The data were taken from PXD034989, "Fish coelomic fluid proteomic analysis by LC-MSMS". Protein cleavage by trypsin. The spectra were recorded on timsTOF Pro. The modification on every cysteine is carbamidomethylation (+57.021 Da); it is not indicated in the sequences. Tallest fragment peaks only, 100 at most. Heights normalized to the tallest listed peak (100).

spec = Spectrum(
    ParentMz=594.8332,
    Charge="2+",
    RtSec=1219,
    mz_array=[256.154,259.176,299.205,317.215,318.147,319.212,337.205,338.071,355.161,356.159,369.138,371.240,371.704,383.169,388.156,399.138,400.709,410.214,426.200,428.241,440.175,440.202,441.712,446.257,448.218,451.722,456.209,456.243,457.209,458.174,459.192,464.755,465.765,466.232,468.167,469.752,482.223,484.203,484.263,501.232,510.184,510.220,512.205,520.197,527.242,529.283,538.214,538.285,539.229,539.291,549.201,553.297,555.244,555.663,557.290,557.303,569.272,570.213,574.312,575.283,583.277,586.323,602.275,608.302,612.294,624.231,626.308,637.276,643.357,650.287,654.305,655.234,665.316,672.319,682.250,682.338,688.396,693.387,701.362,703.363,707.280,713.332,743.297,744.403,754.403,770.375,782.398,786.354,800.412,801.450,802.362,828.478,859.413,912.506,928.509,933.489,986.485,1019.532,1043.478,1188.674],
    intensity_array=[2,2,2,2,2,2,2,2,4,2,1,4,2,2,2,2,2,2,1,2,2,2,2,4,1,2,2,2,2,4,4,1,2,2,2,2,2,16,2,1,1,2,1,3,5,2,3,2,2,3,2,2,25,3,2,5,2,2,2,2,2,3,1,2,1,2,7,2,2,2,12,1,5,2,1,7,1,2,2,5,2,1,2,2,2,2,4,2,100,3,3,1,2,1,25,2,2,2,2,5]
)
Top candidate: LFKPEQEAVK
ID confidence: very strong
Formula: C55H89N13O16; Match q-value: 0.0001; Observed mass: 1187.652 Da; Stretches of unproven order: A8-K10
Fragment ions: 299.205 -> y3-H2O | 317.215 -> y3 | 355.161 -> int PEQ | 371.240 -> b3-H2O | 400.709 -> y7 2+ | 428.241 -> y4-H2O | 446.257 -> y4 | 456.243 -> y8-NH3 2+ | 464.755 -> y8 2+ | 484.203 -> int PEQE | 529.283 -> y9-H2O 2+ | 538.285 -> y9 2+ | 557.290 -> y5-NH3 | 574.312 -> y5 | 586.323 -> precursor-NH3 2+ | 654.305 -> int PEQEAV | 703.363 -> y6 | 782.398 -> y7-H2O | 800.412 -> y7 | 928.509 -> y8